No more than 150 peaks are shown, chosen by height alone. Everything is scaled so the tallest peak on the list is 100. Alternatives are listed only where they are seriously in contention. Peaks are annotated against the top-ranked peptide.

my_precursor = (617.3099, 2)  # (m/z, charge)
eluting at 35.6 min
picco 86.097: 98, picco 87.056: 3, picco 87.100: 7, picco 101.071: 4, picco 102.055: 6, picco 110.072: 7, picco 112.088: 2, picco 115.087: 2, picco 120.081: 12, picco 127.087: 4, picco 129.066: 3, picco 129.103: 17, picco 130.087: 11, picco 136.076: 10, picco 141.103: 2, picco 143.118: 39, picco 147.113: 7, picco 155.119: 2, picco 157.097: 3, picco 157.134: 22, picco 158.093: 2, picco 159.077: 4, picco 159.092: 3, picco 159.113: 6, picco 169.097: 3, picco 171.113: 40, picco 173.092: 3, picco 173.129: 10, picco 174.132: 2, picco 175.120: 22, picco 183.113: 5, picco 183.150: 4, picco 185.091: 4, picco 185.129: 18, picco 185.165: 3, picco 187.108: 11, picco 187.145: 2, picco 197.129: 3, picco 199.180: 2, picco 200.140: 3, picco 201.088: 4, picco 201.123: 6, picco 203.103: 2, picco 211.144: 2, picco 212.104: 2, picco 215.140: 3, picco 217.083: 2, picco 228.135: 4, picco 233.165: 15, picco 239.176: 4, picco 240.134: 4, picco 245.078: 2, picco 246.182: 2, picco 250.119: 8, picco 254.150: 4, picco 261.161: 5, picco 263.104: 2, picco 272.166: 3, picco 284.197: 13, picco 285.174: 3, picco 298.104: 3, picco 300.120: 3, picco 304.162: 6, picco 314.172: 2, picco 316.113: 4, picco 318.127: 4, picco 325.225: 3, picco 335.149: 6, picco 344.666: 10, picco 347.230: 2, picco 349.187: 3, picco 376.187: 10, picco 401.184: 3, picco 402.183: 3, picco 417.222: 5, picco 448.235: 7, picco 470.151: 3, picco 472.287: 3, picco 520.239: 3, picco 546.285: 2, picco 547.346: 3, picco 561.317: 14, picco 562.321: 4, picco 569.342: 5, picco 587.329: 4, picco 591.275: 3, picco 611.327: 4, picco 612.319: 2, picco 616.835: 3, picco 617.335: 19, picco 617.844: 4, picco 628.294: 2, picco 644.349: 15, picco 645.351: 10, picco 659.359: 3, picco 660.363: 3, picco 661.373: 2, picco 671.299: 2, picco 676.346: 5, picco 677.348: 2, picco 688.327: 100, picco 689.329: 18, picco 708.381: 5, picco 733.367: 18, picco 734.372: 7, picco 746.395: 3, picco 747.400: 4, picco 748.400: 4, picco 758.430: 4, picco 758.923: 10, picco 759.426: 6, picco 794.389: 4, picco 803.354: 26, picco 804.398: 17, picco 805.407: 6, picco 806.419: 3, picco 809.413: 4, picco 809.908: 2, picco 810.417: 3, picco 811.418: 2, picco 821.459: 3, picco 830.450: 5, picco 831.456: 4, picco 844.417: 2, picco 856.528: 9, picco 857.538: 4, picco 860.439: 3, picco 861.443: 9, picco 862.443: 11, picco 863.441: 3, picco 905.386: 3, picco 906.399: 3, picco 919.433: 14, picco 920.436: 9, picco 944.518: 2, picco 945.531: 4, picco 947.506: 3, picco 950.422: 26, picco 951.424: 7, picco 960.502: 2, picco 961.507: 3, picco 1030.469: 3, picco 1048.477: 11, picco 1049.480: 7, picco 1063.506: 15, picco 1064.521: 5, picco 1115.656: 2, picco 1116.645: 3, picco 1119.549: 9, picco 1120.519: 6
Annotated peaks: 175.120 is y1 | 304.162 is y2 | 520.239 is y4 | 591.275 is y5 | 688.327 is y6 | 344.666 is y6++ | 803.354 is y7 | 402.183 is y7++ | 950.422 is y8 | 1063.506 is y9 | 171.113 is b2 | 284.197 is b3 | 158.093 is y1-NH3 | 671.299 is y6-NH3 | 143.118 is a2 | 141.103 is internal PA-CO | 159.077 is internal AS | 169.097 is internal PA | 217.083 is internal SE | 233.165 is internal LF-CO | 261.161 is internal LF | 263.104 is internal FD | 376.187 is internal LFD | 86.097 is L/I immonium | 102.055 is E immonium | 112.088 is R-NH3 immonium | 120.081 is F immonium | 87.100 is L/I immonium M+1 | 689.329 is y6 M+1 | 951.424 is y8 M+1
Candidates:
1) AVLFDPASEER, probability 0.99
PTMs: none
Elemental formula: C54H84N14O19
Calculated monoisotopic mass: 1232.6037 Da
Precursor error: +1.2 ppm
Intensity explained: 44%
Bonds covered: 8 of 10
Residues whose order the peaks leave open: A1-V2, S8-E9

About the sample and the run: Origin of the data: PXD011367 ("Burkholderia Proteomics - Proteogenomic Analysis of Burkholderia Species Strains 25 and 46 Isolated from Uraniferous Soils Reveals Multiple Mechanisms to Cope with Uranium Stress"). The sample was obtained from Burkholderia sp. H5.7(2011). Recorded for this sample: strain: SRS-46; genome: SAMN08567954; material: cells; treatment: untreated (no uranium); dose: 0 µM uranium; time: 1 day; medium: 4 M medium with 0.04% yeast extract. For digestion, trypsin was used. The measurements were made on Q Exactive.